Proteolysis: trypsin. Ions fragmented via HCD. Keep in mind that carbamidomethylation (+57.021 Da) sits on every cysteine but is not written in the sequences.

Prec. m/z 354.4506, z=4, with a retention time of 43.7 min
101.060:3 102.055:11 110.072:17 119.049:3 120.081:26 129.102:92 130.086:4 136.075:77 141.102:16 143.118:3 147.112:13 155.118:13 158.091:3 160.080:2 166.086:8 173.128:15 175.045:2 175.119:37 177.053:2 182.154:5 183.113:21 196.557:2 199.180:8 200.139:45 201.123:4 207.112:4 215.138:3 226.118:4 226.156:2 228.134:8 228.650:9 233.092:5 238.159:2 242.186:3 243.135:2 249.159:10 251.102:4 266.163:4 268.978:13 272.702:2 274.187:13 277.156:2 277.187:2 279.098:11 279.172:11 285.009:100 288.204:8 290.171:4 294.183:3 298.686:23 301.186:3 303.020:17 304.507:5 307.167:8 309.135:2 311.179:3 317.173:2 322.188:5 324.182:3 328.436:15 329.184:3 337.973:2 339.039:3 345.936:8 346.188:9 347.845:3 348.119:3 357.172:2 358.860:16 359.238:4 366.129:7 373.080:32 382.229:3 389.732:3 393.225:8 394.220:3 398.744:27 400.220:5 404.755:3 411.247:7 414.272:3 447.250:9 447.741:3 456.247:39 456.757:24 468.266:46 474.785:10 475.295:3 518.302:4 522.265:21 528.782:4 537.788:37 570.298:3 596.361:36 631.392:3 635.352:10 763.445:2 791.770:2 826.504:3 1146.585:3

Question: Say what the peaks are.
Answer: 110.07 (imm. H), 136.08 (imm. Y), 158.09 (y1-17), 175.12 (y1), 200.14 (a2), 228.13 (b2), 266.16 (y7^3), 274.19 (y2), 290.17 (y5-17^2), 298.69 (y5^2), 304.51 (y8^3), 348.12 (internal YDS-18), 358.86 (y9^3), 366.13 (internal YDS), 389.73 (y7-18^2), 394.22 (y3-17), 398.74 (y7^2), 411.25 (y3), 447.25 (y8-18^2), 447.74 (y8-17^2), 468.27 (y4), 528.78 (y9-18^2), 537.79 (y9^2), 596.36 (y5)

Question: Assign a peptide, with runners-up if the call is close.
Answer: NIIYDSIKGHVR
ID confidence: near certain

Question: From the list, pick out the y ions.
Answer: y1, y2, y3, y4, y5, y7, y8 and y9.